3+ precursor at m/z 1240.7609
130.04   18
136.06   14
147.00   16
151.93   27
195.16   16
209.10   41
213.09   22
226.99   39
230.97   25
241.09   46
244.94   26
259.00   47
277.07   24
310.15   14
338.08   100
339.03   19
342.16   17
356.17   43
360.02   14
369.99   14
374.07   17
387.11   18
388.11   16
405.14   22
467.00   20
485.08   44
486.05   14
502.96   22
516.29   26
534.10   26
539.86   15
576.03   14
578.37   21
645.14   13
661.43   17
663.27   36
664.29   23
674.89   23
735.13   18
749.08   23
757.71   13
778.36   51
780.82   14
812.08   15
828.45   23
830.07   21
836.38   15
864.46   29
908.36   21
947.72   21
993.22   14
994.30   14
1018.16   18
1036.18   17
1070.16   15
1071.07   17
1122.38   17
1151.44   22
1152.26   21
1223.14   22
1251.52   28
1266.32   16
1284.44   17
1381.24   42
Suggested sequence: none found

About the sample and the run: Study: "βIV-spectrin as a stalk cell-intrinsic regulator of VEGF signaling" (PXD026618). Sampled organism(s): Mus musculus. Sample details: material: endothelial cells; extract: phosphopeptide enrichment, TiO2. The mass spectrometer was Orbitrap Fusion Lumos. Expect fragment mass errors of up to 0.5 m/z.